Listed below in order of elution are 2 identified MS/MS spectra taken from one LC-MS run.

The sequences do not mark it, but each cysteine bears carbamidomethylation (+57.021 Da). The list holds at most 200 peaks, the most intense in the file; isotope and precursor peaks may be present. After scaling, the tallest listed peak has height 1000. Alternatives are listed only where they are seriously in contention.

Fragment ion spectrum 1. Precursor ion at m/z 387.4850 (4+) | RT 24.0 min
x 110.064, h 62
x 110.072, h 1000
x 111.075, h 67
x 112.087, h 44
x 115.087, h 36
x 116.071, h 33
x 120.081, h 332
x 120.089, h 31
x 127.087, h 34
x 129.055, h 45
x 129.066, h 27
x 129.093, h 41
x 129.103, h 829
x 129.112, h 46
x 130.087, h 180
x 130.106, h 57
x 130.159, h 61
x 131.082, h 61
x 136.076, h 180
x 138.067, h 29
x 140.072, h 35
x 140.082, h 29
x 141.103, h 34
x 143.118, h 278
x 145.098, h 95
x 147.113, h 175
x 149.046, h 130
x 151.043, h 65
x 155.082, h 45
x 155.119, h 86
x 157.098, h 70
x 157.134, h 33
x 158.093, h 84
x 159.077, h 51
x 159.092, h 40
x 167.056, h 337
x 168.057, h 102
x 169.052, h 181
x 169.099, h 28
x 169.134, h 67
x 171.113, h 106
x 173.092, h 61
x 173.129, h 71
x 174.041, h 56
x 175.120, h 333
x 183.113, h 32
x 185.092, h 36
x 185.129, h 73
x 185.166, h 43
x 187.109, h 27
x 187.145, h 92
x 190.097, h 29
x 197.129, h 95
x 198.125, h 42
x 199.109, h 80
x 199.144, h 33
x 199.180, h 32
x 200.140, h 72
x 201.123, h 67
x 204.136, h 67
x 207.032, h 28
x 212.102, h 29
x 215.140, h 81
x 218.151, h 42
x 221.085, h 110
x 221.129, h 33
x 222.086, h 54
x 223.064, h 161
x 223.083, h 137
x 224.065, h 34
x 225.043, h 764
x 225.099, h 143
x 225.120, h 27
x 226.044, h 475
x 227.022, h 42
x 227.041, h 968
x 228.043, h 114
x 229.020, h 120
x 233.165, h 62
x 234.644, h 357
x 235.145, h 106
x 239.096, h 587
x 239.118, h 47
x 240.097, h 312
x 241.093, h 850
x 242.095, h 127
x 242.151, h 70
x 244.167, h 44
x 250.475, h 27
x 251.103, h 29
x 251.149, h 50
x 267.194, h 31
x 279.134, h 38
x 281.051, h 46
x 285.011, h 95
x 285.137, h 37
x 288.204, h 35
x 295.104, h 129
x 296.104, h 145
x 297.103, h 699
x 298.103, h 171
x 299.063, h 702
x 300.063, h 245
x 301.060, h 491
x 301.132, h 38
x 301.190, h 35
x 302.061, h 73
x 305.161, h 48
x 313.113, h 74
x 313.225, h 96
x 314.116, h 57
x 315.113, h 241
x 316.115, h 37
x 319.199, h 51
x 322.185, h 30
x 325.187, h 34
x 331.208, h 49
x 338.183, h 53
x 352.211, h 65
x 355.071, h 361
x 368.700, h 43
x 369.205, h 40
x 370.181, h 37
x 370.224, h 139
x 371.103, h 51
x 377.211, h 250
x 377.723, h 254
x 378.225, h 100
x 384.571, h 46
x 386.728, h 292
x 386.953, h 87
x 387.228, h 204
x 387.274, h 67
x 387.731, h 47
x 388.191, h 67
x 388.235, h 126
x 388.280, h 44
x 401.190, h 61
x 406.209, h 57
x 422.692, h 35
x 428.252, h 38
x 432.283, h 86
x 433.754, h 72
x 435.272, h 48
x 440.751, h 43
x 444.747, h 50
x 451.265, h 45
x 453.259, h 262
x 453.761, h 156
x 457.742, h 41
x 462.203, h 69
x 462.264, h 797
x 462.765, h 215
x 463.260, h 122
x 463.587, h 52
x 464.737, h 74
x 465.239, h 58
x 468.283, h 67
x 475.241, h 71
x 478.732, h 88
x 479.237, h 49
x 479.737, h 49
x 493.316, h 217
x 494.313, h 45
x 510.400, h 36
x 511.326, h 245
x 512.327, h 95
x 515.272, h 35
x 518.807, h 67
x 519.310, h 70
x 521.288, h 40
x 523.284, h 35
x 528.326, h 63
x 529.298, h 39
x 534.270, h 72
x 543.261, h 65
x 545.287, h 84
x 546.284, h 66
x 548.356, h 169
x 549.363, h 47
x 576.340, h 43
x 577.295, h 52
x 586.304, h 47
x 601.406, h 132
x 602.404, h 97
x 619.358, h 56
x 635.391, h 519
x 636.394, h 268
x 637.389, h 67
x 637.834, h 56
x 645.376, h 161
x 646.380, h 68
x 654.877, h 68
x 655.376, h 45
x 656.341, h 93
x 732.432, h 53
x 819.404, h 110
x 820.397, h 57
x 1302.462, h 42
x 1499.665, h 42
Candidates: {"KLAPTIGIAVDHRR": "very strong, 99%"}
Elemental formula: C68H119N23O18
Matched intensity: 19%
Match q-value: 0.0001
Precursor neutral mass: 1545.911 Da
What each peak is: Imm-H (110.07) | Imm-H isotope (111.08) | Imm-R-NH3 (112.09) | y1-NH3 (158.09) | y1 (175.12) | b4-NH3^2+ (197.13) | y3^2+ (234.64) | y3^2+ isotope (235.15) | GIA internal (242.15) | b3 (313.23) | y6-NH3^2+ (368.70) | y6-NH3^2+ isotope (369.21) | y6^2+ (377.21) | y7^2+ (433.75) | y8-H2O^2+ (453.26) | y8-H2O^2+ isotope (453.76) | y8^2+ (462.26) | y8^2+ isotope (462.77) | y3 (468.28) | b5-H2O (493.32) | b5 (511.33) | b5 isotope (512.33) | y9^2+ (518.81) | y9^2+ isotope (519.31)

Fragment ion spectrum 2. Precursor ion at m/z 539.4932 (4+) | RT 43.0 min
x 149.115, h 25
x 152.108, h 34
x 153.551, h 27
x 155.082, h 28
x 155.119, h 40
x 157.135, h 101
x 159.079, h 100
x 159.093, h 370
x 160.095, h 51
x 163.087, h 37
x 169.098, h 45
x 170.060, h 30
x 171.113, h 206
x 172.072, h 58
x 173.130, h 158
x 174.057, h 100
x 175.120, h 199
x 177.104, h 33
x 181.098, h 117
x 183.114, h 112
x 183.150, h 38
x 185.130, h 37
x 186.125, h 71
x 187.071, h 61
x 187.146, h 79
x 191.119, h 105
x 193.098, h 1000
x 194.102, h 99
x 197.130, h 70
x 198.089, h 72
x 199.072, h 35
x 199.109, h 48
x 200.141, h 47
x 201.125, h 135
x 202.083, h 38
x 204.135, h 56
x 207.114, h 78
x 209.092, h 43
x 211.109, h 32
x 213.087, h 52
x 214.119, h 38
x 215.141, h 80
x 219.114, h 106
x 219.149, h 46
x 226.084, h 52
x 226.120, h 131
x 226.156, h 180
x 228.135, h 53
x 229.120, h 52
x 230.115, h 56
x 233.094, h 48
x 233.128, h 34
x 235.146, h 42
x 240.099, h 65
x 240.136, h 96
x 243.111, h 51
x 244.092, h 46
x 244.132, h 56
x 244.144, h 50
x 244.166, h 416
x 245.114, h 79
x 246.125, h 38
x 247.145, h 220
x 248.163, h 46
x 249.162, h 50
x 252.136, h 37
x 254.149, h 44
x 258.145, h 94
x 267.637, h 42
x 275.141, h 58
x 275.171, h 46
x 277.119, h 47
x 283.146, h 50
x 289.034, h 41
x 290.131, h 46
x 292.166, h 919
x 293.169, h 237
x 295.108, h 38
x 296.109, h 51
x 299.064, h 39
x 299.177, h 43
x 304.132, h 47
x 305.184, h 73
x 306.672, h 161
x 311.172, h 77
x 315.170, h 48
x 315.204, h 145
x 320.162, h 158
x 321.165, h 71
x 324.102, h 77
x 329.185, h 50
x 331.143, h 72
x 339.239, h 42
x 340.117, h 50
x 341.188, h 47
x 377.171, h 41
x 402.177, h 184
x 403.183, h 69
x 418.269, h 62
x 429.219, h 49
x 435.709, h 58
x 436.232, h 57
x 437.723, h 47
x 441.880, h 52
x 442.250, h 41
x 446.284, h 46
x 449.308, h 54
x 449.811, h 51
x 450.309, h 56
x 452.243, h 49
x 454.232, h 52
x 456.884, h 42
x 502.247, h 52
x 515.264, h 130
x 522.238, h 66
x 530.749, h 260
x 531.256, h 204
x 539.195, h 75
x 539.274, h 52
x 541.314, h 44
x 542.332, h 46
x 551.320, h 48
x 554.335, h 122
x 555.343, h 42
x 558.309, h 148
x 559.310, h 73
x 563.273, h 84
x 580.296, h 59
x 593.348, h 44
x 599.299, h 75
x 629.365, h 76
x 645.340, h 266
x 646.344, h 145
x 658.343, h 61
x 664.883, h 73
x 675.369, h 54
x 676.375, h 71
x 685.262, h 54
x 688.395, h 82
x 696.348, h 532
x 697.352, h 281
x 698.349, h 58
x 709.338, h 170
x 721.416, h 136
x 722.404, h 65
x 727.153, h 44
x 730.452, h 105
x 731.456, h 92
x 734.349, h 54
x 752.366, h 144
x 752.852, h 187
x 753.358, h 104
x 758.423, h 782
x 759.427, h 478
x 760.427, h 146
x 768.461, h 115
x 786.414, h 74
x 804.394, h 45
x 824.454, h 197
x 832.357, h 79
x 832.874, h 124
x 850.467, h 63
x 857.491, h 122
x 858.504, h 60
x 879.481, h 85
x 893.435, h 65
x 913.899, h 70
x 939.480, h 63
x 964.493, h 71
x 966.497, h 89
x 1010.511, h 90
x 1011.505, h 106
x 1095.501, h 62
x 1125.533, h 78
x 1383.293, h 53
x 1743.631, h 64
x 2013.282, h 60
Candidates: {"AFMWDSGSNVGEFDGHSRR": "strong, 90%"}
Elemental formula: C92H131N29O30S
Matched intensity: 11%
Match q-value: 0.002
Precursor neutral mass: 2153.944 Da
What each peak is: Imm-W (159.09) | Imm-W isotope (160.10) | y1 (175.12) | a2 (191.12) | b2 (219.11) | y5^2+ (306.67) | y7^2+ (437.72) | y8^2+ (502.25) | y9-NH3^2+ (522.24) | y9^2+ (530.75) | y13^2+ (709.34) | y14^2+ (752.85) | y14^2+ isotope (753.36)

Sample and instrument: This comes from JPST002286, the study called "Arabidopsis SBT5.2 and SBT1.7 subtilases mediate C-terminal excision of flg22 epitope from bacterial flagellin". The study sought Arabidopsis apoplastic proteases that cleave bacterial flagellin at the C-terminus of the flg22 epitope. Proteins secreted into submerged culture medium were separated by native two-dimensional electrophoresis, active gel pieces were found with a fluorescence-quenching substrate and identified by in-gel digestion proteomics. Flagellin digests made with medium from wild-type and subtilase mutant plants were compared, and the leaf apoplast proteome was compared with the submerged culture medium proteome. Experimental condition: organism: Arabidopsis thaliana; strain: Columbia; material: submerged culture medium; genotype: wild type; medium: B5 liquid medium with 1% sucrose; extract: Lys-C/trypsin digest. Protease used: trypsin. Instrument: Q Exactive (fragmentation by HCD).